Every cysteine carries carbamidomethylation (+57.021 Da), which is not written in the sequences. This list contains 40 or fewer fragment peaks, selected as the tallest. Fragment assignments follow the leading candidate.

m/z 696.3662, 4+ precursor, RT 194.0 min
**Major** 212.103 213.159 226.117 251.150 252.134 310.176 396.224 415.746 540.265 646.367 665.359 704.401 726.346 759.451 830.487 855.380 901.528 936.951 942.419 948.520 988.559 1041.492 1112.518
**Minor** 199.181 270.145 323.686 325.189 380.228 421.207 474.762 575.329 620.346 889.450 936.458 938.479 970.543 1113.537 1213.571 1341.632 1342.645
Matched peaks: 310.176 = y2 | 540.265 = y4 | 726.346 = y5 | 855.380 = y6 | 942.419 = y7 | 1041.492 = y8 | 1112.518 = y9 | 1213.571 = y10 | 1341.632 = y12 | 251.150 = b2 | 575.329 = b5 | 646.367 = b6 | 323.686 = b6++ | 759.451 = b7 | 380.228 = b7++ | 830.487 = b8 | 415.746 = b8++ | 901.528 = b9 | 988.559 = b10 | 421.207 = y3-H2O | 970.543 = b10-H2O | 620.346 = b13-H2O++ | 226.117 = int PQ | 252.134 = int PAT-H2O | 270.145 = int PAT | 325.189 = int PQV | 396.224 = int PQVA | 1342.645 = y12 isotope
Candidate peptides: {"IHPQVAIAASPATLAGATAVSEWTEYK": "99%"}
Calculated monoisotopic mass: 2781.4337 Da; Precursor error: +0.7 ppm; Intensity explained: 76%; Cleavages seen: 16 of 26; Source protein: Transcription elongation regulator 1 (TCERG1, O14776); Position in protein: 413-439; Stretches of unproven order: I1-H2, P3-V5, P11-A15, G16-A17, T24-E25, Y26-K27

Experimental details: Origin (species): Homo sapiens. Sample conditions: strain: LoVo. Method used for fragmentation: HCD.